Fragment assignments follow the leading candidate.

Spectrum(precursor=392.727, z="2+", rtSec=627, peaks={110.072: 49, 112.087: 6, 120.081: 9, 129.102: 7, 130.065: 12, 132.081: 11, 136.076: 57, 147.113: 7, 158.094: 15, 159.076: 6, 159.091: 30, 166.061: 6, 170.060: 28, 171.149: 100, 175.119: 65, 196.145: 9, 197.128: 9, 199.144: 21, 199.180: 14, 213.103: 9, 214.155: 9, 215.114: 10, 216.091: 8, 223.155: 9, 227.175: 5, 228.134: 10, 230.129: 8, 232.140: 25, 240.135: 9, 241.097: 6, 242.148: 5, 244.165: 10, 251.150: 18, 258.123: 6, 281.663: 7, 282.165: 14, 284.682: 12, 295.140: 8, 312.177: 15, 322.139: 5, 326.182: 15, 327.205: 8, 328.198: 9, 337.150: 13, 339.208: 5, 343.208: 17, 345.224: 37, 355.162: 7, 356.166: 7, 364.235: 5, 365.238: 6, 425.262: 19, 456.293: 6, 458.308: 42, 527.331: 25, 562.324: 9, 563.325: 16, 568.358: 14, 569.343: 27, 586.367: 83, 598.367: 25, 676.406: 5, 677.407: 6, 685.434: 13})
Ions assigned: 175.12 [y(1) +R] | 343.21 [y(3) +PA] | 456.29 [y(4) +I] | 527.33 [y(5) +A] | 598.37 [y(6) +A] | 258.12 [b(2) +WA] | 158.09 [y(1)-NH3] | 326.18 [y(3)-NH3] | 230.13 [a(2)] | 112.09 [imm. R-NH3] | 159.09 [imm. W]
Candidate: WAAIPAR (confident, 99%)
Mods: none; Chemical formula: C37H57N11O8; Monoisotopic mass: 783.4392 Da; Explained intensity: 20%; Protein: chitinase (LOC100841716, I1HTL6); Protein positions: 229-235; Neutral mass: 783.439 Da

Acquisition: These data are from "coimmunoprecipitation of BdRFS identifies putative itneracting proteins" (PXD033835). The biological material was derived from Brachypodium distachyon. The study looks for proteins that interact with the Brachypodium distachyon Regulator of Stress and Flowering protein (BdRFS) in healthy leaf tissue. An N-terminally His-SUMO-tagged BdRFS, truncated by its first 45 residues to make it soluble, was used as bait for co-immunoprecipitation, and the eluted proteins were identified by LC-MS/MS. Recorded for this sample: material: leaf; health: healthy; extract: co-immunoprecipitation eluate, in-gel trypsin digest. Proteolysis: trypsin. Spectra were recorded on Q Exactive HF using HCD fragmentation.